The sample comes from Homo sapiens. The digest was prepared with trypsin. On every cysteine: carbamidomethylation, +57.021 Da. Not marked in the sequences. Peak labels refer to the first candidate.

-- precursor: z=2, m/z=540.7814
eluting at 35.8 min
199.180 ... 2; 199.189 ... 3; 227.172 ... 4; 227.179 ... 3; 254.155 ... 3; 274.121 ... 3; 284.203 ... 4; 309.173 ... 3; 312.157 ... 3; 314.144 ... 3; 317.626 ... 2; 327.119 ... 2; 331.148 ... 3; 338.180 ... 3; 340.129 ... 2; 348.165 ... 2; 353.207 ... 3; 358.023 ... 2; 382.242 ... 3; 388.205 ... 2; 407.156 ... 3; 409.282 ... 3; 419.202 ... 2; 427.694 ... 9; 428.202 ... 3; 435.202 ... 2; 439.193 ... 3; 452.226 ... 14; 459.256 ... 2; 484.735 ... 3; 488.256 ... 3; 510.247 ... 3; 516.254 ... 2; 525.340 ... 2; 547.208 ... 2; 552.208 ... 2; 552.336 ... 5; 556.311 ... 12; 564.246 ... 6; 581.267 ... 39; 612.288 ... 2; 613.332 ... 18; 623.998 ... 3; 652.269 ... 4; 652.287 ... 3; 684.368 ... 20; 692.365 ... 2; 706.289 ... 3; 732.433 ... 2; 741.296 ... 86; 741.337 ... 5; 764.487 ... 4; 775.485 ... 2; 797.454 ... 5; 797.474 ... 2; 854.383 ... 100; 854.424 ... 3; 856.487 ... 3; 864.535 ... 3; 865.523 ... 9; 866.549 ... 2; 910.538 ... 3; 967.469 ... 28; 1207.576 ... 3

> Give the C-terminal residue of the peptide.
Arginine, R.

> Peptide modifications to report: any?
None.

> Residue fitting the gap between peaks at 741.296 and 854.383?
The step is 113.087; leucine or isoleucine (L/I) has residue mass 113.084 and matches it.

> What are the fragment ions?
y6 at 854.383 | y5 at 741.296 | y4 at 581.267 | y7 at 967.469 | y3 at 452.226 | y6++ at 427.694 | y4-NH3 at 564.246 | b2 at 227.172 | internal LC at 274.121 | internal ENY at 407.156 | y2 at 338.180 | y3-NH3 at 435.202 | a2 at 199.180

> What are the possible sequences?
ILLCENYR
Conf.: near certain
Not ruled out: n/a

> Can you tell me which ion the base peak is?
Identity of m/z 854.383: y6 - the last 6 residues (LCENYR), charge 1+.

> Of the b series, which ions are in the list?
b2.

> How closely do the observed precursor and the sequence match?
Calculation gives m/z 540.7790, hence an error of +4.5 ppm.